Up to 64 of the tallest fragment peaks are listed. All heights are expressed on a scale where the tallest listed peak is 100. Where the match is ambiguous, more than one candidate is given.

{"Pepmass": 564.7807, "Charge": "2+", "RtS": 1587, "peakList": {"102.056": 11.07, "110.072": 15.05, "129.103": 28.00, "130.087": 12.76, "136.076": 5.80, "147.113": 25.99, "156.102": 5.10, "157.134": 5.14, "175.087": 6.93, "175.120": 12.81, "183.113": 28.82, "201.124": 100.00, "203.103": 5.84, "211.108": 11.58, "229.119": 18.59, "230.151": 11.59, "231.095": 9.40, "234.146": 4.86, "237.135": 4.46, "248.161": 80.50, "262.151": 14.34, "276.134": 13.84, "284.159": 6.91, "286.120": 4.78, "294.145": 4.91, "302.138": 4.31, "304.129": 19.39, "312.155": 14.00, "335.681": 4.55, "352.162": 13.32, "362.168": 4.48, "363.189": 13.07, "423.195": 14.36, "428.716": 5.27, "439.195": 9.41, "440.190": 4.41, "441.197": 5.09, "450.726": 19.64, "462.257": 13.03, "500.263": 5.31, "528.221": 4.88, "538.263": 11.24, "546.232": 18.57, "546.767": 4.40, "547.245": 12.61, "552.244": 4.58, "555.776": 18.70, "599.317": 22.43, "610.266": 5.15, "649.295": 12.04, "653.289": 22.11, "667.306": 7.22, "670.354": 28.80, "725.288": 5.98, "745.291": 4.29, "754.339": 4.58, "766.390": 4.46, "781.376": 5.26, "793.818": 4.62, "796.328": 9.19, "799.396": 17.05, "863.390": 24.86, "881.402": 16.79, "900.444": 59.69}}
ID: EVTEAHVDTK
Confidence: almost certain, 99%
Modified residues: none
Molecular formula: C47H77N13O19
Theoretical neutral mass: 1127.5459 Da
Precursor mass error: +0.9 ppm
Intensity explained: 67%
Taxon: Gallus gallus
Neutral mass: 1127.547 Da
Stretches of unproven order: none
Fragment assignments:
a1: 102.056
imm. H: 110.072
y1-H2O: 129.103
y1-NH3: 130.087
y1: 147.113
a2: 201.124
b2-H2O: 211.108
b2: 229.119
y2-H2O: 230.151
int(HV): 237.135
y2: 248.161
int(TEA): 302.138
b3-H2O: 312.155
y6++: 335.681
int(HVD): 352.162
y3: 363.189
int(TEAH): 439.195
y8++: 450.726
y4: 462.257
y9++: 500.263
prec-H2O++: 555.776
y5: 599.317
b6-H2O: 649.295
b6: 667.306
y6: 670.354
y7: 799.396
b8-H2O: 863.390
b8: 881.402
y8: 900.444

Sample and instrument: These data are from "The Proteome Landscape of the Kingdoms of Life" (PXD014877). Proteins were cut into peptides with trypsin. The instrument was Q Exactive, and the fragmentation method was HCD.